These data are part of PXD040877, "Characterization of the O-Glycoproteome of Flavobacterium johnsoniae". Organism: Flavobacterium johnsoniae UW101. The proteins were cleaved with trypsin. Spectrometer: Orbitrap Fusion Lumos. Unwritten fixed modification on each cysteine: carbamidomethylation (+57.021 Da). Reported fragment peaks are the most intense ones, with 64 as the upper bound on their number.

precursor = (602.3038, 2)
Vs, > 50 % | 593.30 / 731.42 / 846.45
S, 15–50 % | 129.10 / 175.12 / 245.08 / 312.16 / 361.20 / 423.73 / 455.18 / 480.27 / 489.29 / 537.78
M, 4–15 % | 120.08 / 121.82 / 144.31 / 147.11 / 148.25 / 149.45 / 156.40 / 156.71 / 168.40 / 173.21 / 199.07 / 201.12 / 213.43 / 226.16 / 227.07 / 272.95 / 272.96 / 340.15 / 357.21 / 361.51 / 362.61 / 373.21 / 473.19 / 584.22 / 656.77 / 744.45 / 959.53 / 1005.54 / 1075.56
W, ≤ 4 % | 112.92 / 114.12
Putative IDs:
  EN[Deamidated]LDEIKWR [99%]
Modifications: deamidation on N2
Chemical formula: C53H82N14O18
Intensity explained: 71%
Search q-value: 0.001
From protein: YD repeat protein (Fjoh_0606, A5FMC0)
Protein positions: 2717-2725
Protein's organism: Flavobacterium johnsoniae
Labelled peaks: y1 175.12, b2-H2O 227.07, b2 245.08, b3-H2O 340.15, y5-H2O++ 357.21, y2 361.20, y6++ 423.73, b4-H2O 455.18, b4 473.19, y7++ 480.27, y3 489.29, y8++ 537.78, b5-H2O 584.22, precursor-H2O++ 593.30, y5 731.42, y6 846.45, y7 959.53